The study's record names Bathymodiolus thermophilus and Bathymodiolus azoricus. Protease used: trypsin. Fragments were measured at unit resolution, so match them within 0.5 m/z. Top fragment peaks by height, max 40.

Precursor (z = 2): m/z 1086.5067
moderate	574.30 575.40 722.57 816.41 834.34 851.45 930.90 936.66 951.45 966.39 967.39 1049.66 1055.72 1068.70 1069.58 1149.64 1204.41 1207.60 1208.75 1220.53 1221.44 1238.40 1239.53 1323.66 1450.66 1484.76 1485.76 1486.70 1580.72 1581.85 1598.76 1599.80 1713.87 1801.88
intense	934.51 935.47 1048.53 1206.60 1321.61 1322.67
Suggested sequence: VGNTSDNYDGTNPDFTITLK (99%)
Chemical formula: C93H142N24O36
Calculated mass: 2171.0019 Da
Precursor mass error: -1.4 ppm
Explained intensity: 81%
Neutral mass: 2170.999 Da
Labelled peaks: 574.30: b6 | 575.40: y5 | 722.57: y6 | 834.34: b8-NH3 | 851.45: b8 | 934.51: y8 | 935.47: y8 13C | 951.45: y17++ | 966.39: b9 | 967.39: b9 13C | 1048.53: y9 | 1049.66: y9 13C | 1149.64: y10 | 1206.60: y11 | 1207.60: y11 13C | 1220.53: b12-H2O | 1221.44: b12-NH3 | 1238.40: b12 | 1239.53: b12 13C | 1321.61: y12 | 1322.67: y12 13C | 1450.66: b14 | 1484.76: y13 | 1485.76: y13 13C | 1580.72: y14-H2O | 1581.85: y14-H2O 13C | 1598.76: y14 | 1599.80: y14 13C | 1713.87: y15